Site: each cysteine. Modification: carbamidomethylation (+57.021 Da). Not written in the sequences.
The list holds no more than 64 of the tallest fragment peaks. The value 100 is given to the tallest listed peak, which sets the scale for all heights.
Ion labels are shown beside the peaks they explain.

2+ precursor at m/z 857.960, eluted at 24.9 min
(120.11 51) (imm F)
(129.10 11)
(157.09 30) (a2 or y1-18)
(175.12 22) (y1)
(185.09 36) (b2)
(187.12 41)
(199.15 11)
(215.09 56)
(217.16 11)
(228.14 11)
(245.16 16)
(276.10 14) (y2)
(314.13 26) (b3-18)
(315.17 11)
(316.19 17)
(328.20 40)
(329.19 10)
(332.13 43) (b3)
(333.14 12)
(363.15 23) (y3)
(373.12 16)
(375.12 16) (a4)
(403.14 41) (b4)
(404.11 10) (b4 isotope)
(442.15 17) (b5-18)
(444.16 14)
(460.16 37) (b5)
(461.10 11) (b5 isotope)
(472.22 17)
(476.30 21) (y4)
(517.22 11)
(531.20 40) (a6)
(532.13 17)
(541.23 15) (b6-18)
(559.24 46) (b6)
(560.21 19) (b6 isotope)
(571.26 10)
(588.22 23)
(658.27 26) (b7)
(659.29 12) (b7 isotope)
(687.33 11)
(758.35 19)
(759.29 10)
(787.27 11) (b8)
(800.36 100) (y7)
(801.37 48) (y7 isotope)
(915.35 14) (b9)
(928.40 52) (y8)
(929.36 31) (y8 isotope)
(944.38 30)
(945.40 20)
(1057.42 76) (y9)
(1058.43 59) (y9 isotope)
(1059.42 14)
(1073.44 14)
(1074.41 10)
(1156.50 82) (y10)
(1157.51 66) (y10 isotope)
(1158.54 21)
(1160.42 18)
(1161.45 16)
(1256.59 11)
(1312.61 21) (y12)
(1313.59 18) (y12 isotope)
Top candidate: SPFAGVVEQPQVLSTR [very high]
PTMs: none
Elemental formula: C76H123N21O24
Theoretical neutral mass: 1713.9050 Da
Cleavages seen: 12 of 15
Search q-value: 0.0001
Residues whose order the peaks leave open: S1-P2, P10-V12

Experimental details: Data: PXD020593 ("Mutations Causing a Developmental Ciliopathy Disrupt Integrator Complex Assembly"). Organisms in this study: Drosophila melanogaster and Homo sapiens. Sample details: strain: S2. Proteolysis was carried out with trypsin. Acquired on Orbitrap Fusion. The fragment scans are low resolution (about ±0.5 m/z).